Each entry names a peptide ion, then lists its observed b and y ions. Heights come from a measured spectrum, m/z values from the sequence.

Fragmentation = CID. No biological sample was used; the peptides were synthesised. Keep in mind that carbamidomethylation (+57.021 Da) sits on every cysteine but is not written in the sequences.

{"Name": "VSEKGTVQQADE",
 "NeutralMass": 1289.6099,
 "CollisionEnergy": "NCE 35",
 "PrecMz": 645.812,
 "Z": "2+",
 "mass": [263.087, 316.150, 334.124, 415.224, 444.245, 462.183, 479.254, 488.241, 501.267, 514.772, 552.762, 572.286, 590.242, 596.278, 602.314, 689.310, 701.383, 790.358, 829.441, 847.379, 957.500, 975.474, 1028.537, 1104.517, 1143.564, 1191.549],
 "relInt": [160, 50, 70, 20, 150, 190, 100, 20, 70, 150, 40, 1000, 240, 70, 160, 70, 570, 20, 510, 90, 340, 80, 340, 50, 50, 20],
 "assignment": ["y2", "b3", "y3", "b8++", "b4", "y4", "b9++", "y9++", "b5", "b10++", "y10++", "b11++", "y5", "y11++", "b6", "y6", "b7", "y7", "b8", "y8", "b9", "y9", "b10", "y10", "b11", "y11"]}

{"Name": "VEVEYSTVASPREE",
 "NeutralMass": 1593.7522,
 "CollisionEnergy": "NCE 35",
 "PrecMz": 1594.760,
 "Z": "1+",
 "mass": [530.257, 617.289, 688.326, 707.325, 787.394, 808.372, 888.442, 907.441, 975.474, 978.478, 1065.510, 1138.537, 1162.563, 1318.664, 1366.649, 1447.706, 1495.691],
 "relInt": [180, 100, 110, 10, 90, 20, 100, 40, 180, 30, 20, 1000, 20, 140, 710, 80, 20],
 "assignment": ["y4", "y5", "y6", "b6", "y7", "b7", "y8", "b8", "y9", "b9", "b10", "y10", "b11", "b12", "y12", "b13", "y13"]}

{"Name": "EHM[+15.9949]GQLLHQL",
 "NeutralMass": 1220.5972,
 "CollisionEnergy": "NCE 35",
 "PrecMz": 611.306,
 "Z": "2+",
 "mass": [260.160, 267.109, 300.116, 397.219, 414.144, 471.166, 481.729, 510.303, 545.759, 546.785, 599.224, 623.388, 808.468, 825.392, 955.503, 962.451],
 "relInt": [83, 167, 83, 417, 83, 83, 167, 333, 1000, 333, 83, 250, 333, 167, 417, 167],
 "assignment": ["y2", "b2", "b5++", "y3", "b3", "b4", "b8++", "y4", "b9++", "y9++", "b5", "y5", "y7", "b7", "y8", "b8"]}

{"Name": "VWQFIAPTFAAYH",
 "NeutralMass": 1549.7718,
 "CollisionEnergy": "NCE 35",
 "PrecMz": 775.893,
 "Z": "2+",
 "mass": [286.155, 390.177, 403.695, 414.214, 461.214, 561.282, 569.290, 608.283, 633.319, 674.366, 709.330, 726.359, 745.403, 806.383, 842.456, 877.420, 943.504, 990.504, 1090.572, 1137.573, 1161.609, 1232.646, 1265.631],
 "relInt": [50, 30, 10, 120, 30, 210, 20, 30, 130, 530, 20, 250, 640, 1000, 10, 990, 20, 320, 30, 280, 40, 20, 80],
 "assignment": ["b2", "y3", "y7++", "b3", "y4", "b4", "y10++", "y5", "y11++", "b5", "y6", "y12++", "b6", "y7", "b7", "y8", "b8", "y9", "b9", "y10", "b10", "b11", "y11"]}

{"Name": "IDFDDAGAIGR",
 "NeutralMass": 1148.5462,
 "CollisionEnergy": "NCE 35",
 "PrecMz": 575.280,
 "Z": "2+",
 "mass": [175.119, 229.118, 232.140, 330.177, 345.224, 376.187, 416.262, 461.225, 473.283, 491.214, 518.738, 544.320, 606.241, 659.347, 677.278, 734.299, 774.374, 805.336, 918.420, 921.442, 975.442, 1036.469],
 "relInt": [40, 230, 280, 20, 290, 70, 150, 340, 700, 200, 40, 390, 170, 440, 210, 70, 450, 200, 290, 1000, 100, 240],
 "assignment": ["y1", "b2", "y2", "y7++", "y3", "b3", "y4", "y9++", "y5", "b4", "y10++", "y6", "b5", "y7", "b6", "b7", "y8", "b8", "b9", "y9", "b10", "y10"]}

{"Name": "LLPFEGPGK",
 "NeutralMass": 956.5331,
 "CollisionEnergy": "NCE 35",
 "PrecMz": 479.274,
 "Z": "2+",
 "mass": [227.175, 366.190, 731.372],
 "relInt": [170, 1000, 570],
 "assignment": ["b2", "y7++", "y7"]}

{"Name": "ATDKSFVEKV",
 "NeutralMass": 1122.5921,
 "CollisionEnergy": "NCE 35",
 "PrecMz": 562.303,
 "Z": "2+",
 "mass": [173.092, 246.181, 252.127, 288.119, 311.184, 354.700, 375.224, 416.214, 418.747, 439.716, 474.292, 476.261, 503.246, 526.785, 621.361, 650.314, 708.393, 749.383, 836.488, 878.425, 951.515, 1006.520],
 "relInt": [29, 147, 29, 88, 15, 44, 118, 485, 162, 59, 103, 397, 721, 515, 132, 74, 1000, 441, 397, 897, 191, 118],
 "assignment": ["b2", "y2", "b5++", "b3", "y5++", "y6++", "y3", "b4", "y7++", "b8++", "y4", "y8++", "b5", "y9++", "y5", "b6", "y6", "b7", "y7", "b8", "y8", "b9"]}

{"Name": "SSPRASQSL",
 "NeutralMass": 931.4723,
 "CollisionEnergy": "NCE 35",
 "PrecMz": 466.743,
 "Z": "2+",
 "mass": [175.071, 219.134, 347.193, 357.680, 379.711, 401.196, 423.227, 428.225, 434.225, 499.262, 505.262, 586.294, 661.363, 714.353, 758.416, 801.385],
 "relInt": [100, 200, 30, 20, 1000, 230, 20, 50, 50, 40, 30, 60, 10, 320, 320, 70],
 "assignment": ["b2", "y2", "y3", "b7++", "y7++", "b8++", "y8++", "b4", "y4", "b5", "y5", "b6", "y6", "b7", "y7", "b8"]}

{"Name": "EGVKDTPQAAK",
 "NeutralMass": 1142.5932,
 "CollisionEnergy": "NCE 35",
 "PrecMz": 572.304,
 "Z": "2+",
 "mass": [187.071, 218.150, 286.140, 289.187, 414.235, 417.246, 428.214, 429.738, 463.733, 479.272, 499.251, 507.783, 514.298, 529.262, 615.346, 630.309, 727.362, 730.373, 855.421, 858.468, 926.458, 997.495],
 "relInt": [50, 90, 60, 120, 30, 20, 20, 370, 80, 180, 60, 960, 360, 200, 620, 90, 10, 1000, 60, 320, 120, 260],
 "assignment": ["b2", "y2", "b3", "y3", "b4", "y4", "b8++", "y8++", "b9++", "y9++", "b10++", "y10++", "y5", "b5", "y6", "b6", "b7", "y7", "b8", "y8", "b9", "b10"]}

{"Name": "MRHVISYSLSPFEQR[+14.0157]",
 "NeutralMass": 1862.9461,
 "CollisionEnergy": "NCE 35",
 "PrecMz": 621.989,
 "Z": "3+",
 "mass": [189.135, 288.149, 297.156, 317.193, 319.184, 345.682, 362.700, 389.198, 425.208, 444.231, 445.740, 446.236, 487.747, 489.256, 524.276, 544.289, 570.788, 587.805, 593.304, 614.304, 636.332, 637.360, 670.846, 690.357, 709.866, 720.380, 724.392, 774.387, 777.389, 788.910, 838.417, 866.960, 887.456, 890.473, 974.488, 977.505, 1087.572, 1174.604, 1227.600],
 "relInt": [10, 40, 10, 60, 20, 350, 50, 180, 10, 140, 20, 90, 310, 70, 70, 610, 50, 1000, 110, 120, 50, 80, 20, 990, 60, 20, 50, 70, 660, 10, 50, 80, 50, 100, 60, 50, 70, 100, 20],
 "assignment": ["y1", "b2", "y4++", "y2", "b5++", "y5++", "b6++", "y6++", "b3", "b7++", "y7++", "y3", "b8++", "y8++", "b4", "b9++", "y9++", "b10++", "y4", "y10++", "b11++", "b5", "y11++", "y5", "b12++", "y12++", "b6", "b13++", "y6", "y13++", "b14++", "y14++", "b7", "y7", "b8", "y8", "b9", "b10", "y10"]}